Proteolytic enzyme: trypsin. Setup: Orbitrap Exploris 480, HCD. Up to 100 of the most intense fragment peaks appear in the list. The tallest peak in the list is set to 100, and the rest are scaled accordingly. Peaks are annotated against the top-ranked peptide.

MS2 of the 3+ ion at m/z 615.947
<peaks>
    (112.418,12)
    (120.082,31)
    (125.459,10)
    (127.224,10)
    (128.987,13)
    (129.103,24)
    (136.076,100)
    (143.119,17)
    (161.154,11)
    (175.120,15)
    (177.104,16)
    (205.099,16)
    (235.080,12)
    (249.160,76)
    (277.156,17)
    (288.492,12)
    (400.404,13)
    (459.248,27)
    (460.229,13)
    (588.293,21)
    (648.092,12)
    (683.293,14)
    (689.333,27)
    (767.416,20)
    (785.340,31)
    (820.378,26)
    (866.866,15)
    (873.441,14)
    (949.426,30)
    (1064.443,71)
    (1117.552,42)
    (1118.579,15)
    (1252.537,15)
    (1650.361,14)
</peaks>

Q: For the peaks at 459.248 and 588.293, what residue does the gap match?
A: Here the gap is 129.045, a match for glutamate (E) with its residue mass of 129.043.

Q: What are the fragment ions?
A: 175.120 y1 +R | 459.248 y3 +HF | 588.293 y4 +E | 689.333 y5 +T | 820.378 y6 +M | 949.426 y7 +E | 1064.443 y8 +D | 785.340 y13^2 | 866.866 y14^2 +Y | 277.156 b2 +IY | 683.293 b6 | 249.160 a2 | 177.104 internal GF-CO | 205.099 internal GF | 120.082 Imm-F | 136.076 Imm-Y

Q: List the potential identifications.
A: IYGFDSVDEMTEHFR
P(correct): 0.99

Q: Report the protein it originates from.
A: PAS domain S-box protein (C3Y92_00910, A0A4P6HHQ1, Solidesulfovibrio carbinolicus), residues 166 to 180.

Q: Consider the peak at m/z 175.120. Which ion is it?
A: What appears at m/z 175.120 is y1, namely the last residue (R), charge 1+.

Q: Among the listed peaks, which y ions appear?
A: y1, y3, y4, y5, y6, y7, y8, y13 and y14.